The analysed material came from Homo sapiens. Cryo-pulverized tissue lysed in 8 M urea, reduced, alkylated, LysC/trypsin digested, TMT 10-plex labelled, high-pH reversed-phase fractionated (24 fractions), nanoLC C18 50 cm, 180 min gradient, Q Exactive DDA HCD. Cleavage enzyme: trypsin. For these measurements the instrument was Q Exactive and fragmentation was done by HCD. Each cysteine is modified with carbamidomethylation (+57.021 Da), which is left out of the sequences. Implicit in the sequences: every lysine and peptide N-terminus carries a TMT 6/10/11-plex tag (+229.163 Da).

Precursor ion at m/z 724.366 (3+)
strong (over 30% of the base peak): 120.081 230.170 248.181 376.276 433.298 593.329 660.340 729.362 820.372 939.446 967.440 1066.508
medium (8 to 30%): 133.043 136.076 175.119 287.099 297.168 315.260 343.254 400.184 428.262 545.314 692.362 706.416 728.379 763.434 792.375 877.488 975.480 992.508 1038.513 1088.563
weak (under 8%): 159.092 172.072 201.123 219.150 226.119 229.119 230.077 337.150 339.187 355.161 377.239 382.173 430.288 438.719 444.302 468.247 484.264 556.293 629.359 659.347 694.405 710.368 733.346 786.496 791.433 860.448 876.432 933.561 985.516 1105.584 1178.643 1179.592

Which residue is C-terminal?
Lysine (K)

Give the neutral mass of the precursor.
2170.076 Da, which is the difference m/z − 1.00728 multiplied by 3.

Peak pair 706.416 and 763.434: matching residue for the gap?
The observed gap, 57.018, agrees with the residue mass of glycine (G), 57.021.

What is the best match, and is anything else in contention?
1. ISDDCFVLDNGLCGK [99%]

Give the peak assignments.
120.081 [F immonium], 133.043 [C(cam) immonium], 172.072 [int(NG)], 201.123 [int(LD-CO)], 229.119 [int(LD)], 230.077 [int(DN)], 230.170 [whole tag], 287.099 [int(DNG)], 297.168 [y(3)^2+], 315.260 [a(1)], 343.254 [b(1)], 376.276 [y(1)], 400.184 [int(LDNG)], 430.288 [b(2)], 433.298 [y(2)], 545.314 [b(3)], 593.329 [y(3)], 660.340 [b(4)], 706.416 [y(4)], 763.434 [y(5)], 792.375 [a(5)], 820.372 [b(5)], 860.448 [y(6)-NH3], 939.446 [a(6)], 967.440 [b(6)], 975.480 [y(7)-NH3], 992.508 [y(7)], 1038.513 [a(7)], 1066.508 [b(7)], 1088.563 [y(8)-NH3], 1105.584 [y(8)], 1179.592 [b(8)]